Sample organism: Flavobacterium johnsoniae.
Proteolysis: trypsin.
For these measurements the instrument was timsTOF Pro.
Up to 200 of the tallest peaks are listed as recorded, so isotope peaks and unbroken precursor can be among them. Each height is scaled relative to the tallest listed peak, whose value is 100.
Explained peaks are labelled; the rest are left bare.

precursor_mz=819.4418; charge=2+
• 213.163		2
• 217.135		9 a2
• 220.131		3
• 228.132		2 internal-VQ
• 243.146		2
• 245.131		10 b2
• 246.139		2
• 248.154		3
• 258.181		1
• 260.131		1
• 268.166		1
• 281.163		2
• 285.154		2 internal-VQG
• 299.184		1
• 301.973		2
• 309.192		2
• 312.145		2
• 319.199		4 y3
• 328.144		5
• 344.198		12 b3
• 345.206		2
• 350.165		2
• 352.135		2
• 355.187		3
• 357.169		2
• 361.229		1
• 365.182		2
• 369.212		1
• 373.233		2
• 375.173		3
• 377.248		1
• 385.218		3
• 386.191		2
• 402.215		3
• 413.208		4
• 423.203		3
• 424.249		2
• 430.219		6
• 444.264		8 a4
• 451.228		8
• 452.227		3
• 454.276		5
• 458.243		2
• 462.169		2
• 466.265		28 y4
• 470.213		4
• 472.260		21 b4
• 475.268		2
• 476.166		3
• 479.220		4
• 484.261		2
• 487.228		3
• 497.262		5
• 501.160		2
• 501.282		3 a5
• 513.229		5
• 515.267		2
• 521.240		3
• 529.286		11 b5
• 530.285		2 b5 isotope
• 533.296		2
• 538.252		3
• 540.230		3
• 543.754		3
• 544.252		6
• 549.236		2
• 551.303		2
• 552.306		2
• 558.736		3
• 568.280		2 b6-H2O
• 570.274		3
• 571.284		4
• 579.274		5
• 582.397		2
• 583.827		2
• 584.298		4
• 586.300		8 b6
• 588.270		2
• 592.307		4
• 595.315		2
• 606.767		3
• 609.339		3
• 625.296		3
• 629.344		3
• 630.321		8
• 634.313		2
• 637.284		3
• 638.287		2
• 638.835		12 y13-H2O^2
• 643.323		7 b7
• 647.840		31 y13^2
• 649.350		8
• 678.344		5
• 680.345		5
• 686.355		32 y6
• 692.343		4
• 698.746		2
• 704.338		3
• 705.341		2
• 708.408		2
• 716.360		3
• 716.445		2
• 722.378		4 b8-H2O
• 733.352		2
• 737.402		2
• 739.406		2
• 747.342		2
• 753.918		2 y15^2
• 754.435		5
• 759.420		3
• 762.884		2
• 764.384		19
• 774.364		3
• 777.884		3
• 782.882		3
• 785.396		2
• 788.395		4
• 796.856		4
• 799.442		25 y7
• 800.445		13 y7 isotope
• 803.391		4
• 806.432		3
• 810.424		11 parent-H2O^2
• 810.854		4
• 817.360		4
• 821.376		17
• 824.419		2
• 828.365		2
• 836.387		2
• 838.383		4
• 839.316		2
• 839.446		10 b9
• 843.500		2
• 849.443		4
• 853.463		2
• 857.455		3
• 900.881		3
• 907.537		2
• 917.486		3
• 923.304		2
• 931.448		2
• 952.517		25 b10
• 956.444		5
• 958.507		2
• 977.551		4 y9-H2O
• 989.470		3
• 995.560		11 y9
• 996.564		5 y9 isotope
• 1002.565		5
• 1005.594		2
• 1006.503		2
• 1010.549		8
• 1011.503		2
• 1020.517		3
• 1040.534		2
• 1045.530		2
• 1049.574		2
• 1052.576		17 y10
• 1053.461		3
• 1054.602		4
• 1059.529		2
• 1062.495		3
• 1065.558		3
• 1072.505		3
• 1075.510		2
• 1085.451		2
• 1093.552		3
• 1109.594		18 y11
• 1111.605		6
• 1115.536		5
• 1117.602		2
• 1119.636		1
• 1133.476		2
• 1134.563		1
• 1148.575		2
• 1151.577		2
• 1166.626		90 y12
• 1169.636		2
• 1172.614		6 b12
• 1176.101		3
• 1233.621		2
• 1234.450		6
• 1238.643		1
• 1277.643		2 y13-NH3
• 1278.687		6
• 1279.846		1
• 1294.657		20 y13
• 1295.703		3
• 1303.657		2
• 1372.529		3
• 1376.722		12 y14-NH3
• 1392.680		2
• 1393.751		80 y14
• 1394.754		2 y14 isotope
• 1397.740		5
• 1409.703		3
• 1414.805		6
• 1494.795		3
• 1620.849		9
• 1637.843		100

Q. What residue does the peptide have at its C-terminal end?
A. Lysine (K).

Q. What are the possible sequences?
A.
* MIVQGGGPVLGYFATK (0.99)

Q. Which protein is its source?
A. Multifunctional fusion protein (secDF, Q5I6C2), residues 301 to 316 (shared; other genes: 1).